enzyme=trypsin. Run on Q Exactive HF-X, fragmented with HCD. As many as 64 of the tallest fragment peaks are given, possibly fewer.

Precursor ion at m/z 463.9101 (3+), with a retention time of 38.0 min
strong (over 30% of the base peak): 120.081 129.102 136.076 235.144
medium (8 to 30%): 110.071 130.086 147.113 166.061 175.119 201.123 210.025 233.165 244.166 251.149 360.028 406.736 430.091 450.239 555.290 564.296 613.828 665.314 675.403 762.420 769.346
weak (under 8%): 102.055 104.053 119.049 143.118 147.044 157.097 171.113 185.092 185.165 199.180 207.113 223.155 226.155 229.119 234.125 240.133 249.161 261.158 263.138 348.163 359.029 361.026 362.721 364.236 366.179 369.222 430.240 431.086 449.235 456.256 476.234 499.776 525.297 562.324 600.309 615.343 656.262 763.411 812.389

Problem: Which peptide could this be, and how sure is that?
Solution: YVEVHFNEKPK (confidence 99%)

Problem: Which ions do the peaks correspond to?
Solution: [(102.055, "Imm-E"), (110.071, "Imm-H"), (120.081, "Imm-F"), (129.102, "y1-H2O"), (130.086, "y1-NH3"), (136.076, "Imm-Y"), (147.113, "y1"), (201.123, "internal-VE-CO"), (226.155, "y2-H2O"), (229.119, "internal-VE"), (235.144, "a2"), (244.166, "y2"), (263.138, "b2"), (348.163, "internal-EVH-H2O"), (366.179, "internal-EVH"), (450.239, "y7^2"), (499.776, "y8^2"), (555.290, "y9-H2O^2"), (564.296, "y9^2"), (613.828, "y10^2"), (615.343, "y5"), (762.420, "y6")]

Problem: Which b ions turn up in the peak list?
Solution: b2.

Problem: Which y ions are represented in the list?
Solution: y1, y2, y5, y6, y7, y8, y9 and y10.

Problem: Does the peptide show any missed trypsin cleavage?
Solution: Missed cleavages: none.

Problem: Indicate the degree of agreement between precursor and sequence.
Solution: By calculation the m/z is 463.9102, which means an error of -0.3 ppm.